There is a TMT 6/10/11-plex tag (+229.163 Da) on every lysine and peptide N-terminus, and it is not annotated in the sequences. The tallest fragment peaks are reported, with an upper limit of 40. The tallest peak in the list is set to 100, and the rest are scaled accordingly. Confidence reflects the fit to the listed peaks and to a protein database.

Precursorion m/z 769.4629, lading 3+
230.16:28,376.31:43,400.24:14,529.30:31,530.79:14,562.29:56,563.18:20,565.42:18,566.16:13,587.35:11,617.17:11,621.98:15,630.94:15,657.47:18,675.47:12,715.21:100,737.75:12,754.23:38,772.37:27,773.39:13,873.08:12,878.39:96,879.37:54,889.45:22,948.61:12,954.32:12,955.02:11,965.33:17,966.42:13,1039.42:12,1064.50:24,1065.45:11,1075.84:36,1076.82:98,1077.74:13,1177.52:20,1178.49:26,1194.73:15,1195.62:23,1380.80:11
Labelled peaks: y(1) = 376.31, y(2) = 562.29, y(3) = 675.47, y(5)++ = 565.42, y(6)++ = 621.98, y(8)++ = 715.21, y(11)++ = 889.45, y(12)++ = 954.32, b(2) = 400.24, b(3) = 529.30, b(6) = 878.39, b(7) = 965.33, b(8) = 1064.50, b(9) = 1177.52, b(12)++ = 873.08, y(3)-H2O = 657.47, y(4) or y(9)++ = 772.37, y(2) 13C = 563.18, b(6) 13C = 879.37, b(7) 13C = 966.42, b(8) 13C = 1065.45
Likeliest peptide: GIESFDSVLKPLWK
Confidence: very high, 99%
Other contenders: none close
Formula: C101[13C]12H179N20[15N]3O27
Monoisotopic mass: 2305.3654 Da
Precursor error: +0.6 ppm
Explained intensity: 61%
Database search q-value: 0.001
Organism: Homo sapiens
Observed mass: 2305.367 Da
Specificity: one end was not made by the enzyme

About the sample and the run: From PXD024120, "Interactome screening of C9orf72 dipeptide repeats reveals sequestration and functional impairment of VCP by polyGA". Taxonomy: Homo sapiens. Conditions of this sample: strain: HEK293T; material: cells; extract: streptavidin pull-down of biotinylated proteins; mixed conditions: BioID2 alone, BioID2-polyGP, -polyGA, -polyPA, -polyGR, -polyPR, pools. The proteins had been digested by trypsin. Spectra were recorded on Orbitrap Fusion Lumos using CID fragmentation. MS2 resolution: low (0.5 m/z tolerance).